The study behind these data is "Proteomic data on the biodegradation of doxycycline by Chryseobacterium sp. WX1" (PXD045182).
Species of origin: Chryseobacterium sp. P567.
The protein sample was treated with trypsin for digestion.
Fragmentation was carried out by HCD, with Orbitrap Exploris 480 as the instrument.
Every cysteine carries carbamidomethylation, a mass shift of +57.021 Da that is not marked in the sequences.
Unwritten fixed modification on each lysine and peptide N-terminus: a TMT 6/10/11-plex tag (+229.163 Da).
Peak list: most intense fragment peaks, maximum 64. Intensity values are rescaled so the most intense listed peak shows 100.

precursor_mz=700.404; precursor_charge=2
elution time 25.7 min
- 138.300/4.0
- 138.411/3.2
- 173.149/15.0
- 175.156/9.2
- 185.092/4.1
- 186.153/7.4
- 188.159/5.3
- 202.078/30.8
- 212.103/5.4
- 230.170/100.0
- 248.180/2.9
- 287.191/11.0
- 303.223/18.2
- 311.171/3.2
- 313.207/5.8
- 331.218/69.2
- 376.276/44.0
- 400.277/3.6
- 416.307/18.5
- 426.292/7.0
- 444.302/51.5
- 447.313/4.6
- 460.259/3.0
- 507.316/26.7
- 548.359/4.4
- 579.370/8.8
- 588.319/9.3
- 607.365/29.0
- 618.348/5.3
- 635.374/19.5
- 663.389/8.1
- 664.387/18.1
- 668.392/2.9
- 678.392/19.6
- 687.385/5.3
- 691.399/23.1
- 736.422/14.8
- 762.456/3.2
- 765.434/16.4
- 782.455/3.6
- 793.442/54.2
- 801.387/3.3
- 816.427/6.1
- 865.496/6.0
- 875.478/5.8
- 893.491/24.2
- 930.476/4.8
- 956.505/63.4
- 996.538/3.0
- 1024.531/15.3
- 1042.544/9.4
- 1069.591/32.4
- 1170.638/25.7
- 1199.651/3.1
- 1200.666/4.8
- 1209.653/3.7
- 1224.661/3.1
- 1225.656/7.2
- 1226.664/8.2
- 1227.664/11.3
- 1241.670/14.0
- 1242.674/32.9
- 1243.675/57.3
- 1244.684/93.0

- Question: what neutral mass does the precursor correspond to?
  Neutral mass: 1398.793 Da; formula: (m/z − 1.00728) × 2.

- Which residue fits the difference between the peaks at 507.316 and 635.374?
  With a residue mass of 128.059, glutamine (Q) matches the gap of 128.058.

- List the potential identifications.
  TIYGTQMK
How sure: 0.99

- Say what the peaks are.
  230.170 [tag ion], 331.218 [b1+], 956.505 [y6+], 793.442 [y5+], 444.302 [b2+], 376.276 [y1+], 1069.591 [y7+], 607.365 [b3+], 507.316 [y2+], 893.491 [b6+], 691.399 [p-H2O++], 635.374 [y3+], 416.307 [a2+], 303.223 [a1+], 664.387 [b4+], 765.434 [b5+], 1024.531 [b7+], 736.422 [y4+], 579.370 [a3+], 426.292 [b2-H2O+], 865.496 [a6+], 875.478 [b6-H2O+], 618.348 [y3-NH3+], 996.538 [a7+]

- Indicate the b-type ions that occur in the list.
  b1, b2, b3, b4, b5, b6 and b7.

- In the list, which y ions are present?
  y1, y2, y3, y4, y5, y6 and y7.